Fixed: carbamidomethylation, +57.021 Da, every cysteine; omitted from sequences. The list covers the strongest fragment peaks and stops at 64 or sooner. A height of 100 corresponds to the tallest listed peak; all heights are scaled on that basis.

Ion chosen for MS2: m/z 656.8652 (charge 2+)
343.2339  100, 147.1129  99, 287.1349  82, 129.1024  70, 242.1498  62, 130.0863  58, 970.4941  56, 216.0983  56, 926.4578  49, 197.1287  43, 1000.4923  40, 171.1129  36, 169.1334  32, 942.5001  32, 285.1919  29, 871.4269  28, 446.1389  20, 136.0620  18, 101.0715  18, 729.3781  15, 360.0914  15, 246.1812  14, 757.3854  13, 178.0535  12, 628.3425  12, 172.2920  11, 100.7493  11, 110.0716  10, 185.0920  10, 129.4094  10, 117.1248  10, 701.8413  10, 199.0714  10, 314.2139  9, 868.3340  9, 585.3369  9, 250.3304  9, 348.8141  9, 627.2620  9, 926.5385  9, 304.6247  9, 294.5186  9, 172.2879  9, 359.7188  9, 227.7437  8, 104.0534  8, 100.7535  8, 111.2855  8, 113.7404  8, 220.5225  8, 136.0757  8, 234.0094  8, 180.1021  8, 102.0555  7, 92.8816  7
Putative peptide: RVTVEGDNVPVK
P(correct): 99%
Molecular formula: C56H97N17O19; Calculated mass: 1311.7147 Da; Mass error: +0.9 ppm; Backbone bonds with an ion: 6 of 11; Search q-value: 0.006; Neutral mass: 1311.716 Da
Interpreted peaks: 343.23: y3 | 147.11: y1 | 129.10: y1-H2O | 130.09: y1-NH3 | 970.49: b9 | 942.50: a9 | 871.43: b8 | 246.18: y2 | 757.39: b7 | 585.34: b5 | 102.06: immonium E

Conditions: The proteins underwent trypsin digestion. MS instrument: Q Exactive.